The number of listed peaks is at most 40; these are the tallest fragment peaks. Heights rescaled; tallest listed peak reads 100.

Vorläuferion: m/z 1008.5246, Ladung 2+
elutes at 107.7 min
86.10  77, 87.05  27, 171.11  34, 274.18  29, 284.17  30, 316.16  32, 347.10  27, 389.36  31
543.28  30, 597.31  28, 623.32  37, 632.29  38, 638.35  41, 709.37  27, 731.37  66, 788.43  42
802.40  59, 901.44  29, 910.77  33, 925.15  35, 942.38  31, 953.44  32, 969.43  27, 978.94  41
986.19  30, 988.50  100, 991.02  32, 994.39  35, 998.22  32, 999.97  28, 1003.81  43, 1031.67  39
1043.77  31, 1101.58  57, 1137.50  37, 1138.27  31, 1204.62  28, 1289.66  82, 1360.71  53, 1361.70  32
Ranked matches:
- DLSVGALASTLSVAVNEDVR	0.90
Error: -9.3 ppm | Backbone bonds with an ion: 10 of 19 | Species: Haloferax mediterranei | Precursor neutral mass: 2015.035 Da | Residues the ladder does not order: D1-S3, V4-A6, S9-T10, S12-V13, N16-D18, V19-R20
Peak annotations: 988.50 = y9+; 1289.66 = y12+; 86.10 = imm L/I; 731.37 = y6+; 802.40 = y7+; 1101.58 = y10+; 1360.71 = y13+; 638.35 = b7-H2O+; 632.29 = y5+; 316.16 = b3+; 543.28 = b6+; 274.18 = y2+; 709.37 = b8-H2O+; 87.05 = imm N

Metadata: The sample derives from Haloferax mediterranei ATCC 33500. Conditions of this sample: strain: R-4 (ATCC 33500); material: membrane fraction (detergent micelles); genotype: wild type; treatment: anaerobic with 50 mM nitrate (denitrifying); time: 6 days anaerobic incubation; medium: 20% salt water with 0.5% yeast extract; extract: Triton X-100 solubilised membrane proteins; method: reversed-phase peptide LC, positive ESI QTOF, Auto MS/MS. The protein sample was treated with trypsin for digestion. The fragments were produced by CID.